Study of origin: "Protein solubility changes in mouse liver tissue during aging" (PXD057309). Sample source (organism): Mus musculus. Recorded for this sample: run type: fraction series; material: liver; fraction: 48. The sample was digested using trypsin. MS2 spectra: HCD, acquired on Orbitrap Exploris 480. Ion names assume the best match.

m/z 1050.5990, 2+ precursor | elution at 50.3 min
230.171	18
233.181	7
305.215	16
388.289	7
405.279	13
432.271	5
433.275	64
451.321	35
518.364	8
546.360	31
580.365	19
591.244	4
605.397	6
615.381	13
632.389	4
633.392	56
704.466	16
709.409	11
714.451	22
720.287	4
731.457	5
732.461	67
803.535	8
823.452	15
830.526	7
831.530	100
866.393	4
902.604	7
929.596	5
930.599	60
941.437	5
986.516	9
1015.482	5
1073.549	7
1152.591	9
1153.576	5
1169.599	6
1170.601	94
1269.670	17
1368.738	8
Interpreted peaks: 451.321: y1 +K[TMTpro] | 580.365: y2 +E | 709.409: y3 +E | 823.452: y4 +N | 986.516: y5 +Y | 1073.549: y6 +S | 1170.601: y7 +P | 1269.670: y8 +V | 1368.738: y9 +V | 433.275: b1 +[TMTpro]-Q | 546.360: b2 +L | 633.392: b3 +S | 732.461: b4 +V | 831.530: b5 +V | 930.599: b6 +V | 1152.591: y7-H2O | 1153.576: y7-NH3 | 615.381: b3-H2O | 714.451: b4-H2O | 405.279: a1 | 518.364: a2 | 605.397: a3 | 704.466: a4 | 803.535: a5 | 902.604: a6 | 591.244: internal-PSYNE | 720.287: internal-PSYNEE | 305.215: tag ion
Assignment: [TMTpro]-QLSVVVPSYNEEK[TMTpro]
Match confidence: 99%
Mods: a TMTpro tag on the N-terminus and a TMTpro tag on K13 | Elemental formula: C82[13C]14H156N18[15N]4O29 | Precursor error: +3.6 ppm | Protein match: Dolichyl-phosphate beta-glucosyltransferase (Alg5, Q9DB25) | Location: 66-78 | Protein's organism: Mus musculus